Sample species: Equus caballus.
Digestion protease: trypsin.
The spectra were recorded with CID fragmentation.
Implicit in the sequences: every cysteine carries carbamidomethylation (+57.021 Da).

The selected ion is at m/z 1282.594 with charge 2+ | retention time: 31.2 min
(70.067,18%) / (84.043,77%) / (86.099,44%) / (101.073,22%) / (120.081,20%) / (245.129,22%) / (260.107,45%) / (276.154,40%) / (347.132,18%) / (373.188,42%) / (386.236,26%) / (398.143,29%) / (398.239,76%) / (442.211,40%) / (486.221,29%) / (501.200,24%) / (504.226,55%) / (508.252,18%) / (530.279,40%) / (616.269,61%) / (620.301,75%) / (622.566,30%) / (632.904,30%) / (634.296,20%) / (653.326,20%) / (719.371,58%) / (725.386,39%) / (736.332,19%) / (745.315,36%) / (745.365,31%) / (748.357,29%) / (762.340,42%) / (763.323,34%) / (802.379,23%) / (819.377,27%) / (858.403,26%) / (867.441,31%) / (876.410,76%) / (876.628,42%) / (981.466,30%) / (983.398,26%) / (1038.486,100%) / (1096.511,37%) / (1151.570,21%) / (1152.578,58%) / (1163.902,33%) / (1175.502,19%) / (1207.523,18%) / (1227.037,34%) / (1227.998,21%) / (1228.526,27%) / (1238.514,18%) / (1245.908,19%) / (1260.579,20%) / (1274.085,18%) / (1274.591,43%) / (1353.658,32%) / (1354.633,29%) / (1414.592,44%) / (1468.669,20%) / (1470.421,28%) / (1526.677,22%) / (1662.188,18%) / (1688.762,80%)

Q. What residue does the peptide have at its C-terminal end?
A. The residue is lysine (K).

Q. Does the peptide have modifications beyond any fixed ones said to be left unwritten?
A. No.

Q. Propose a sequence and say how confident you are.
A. IMQSSSEIGYDAMLGDFVNMVEK (0.99)

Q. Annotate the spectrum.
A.
84.043 → imm. E-H2O
120.081 → imm. F
245.129 → b2
260.107 → internal MQ
276.154 → y2
373.188 → b3
442.211 → b4-H2O
616.269 → b6-H2O
620.301 → y5
719.371 → y6
745.315 → b7-H2O
763.323 → b7
858.403 → b8-H2O
876.410 → b8
981.466 → y8
1038.486 → y9
1151.570 → y10
1353.658 → y12
1468.669 → y13
1526.677 → b14
1688.762 → y15

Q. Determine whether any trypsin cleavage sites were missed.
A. No missed sites.

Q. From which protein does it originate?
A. 60 kDa heat shock protein, mitochondrial (HSPD1, A0A9L0S8L8), residues 508 to 530 (other genes whose proteins hold it: 1).

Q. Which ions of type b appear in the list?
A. b2, b3, b7, b8 and b14.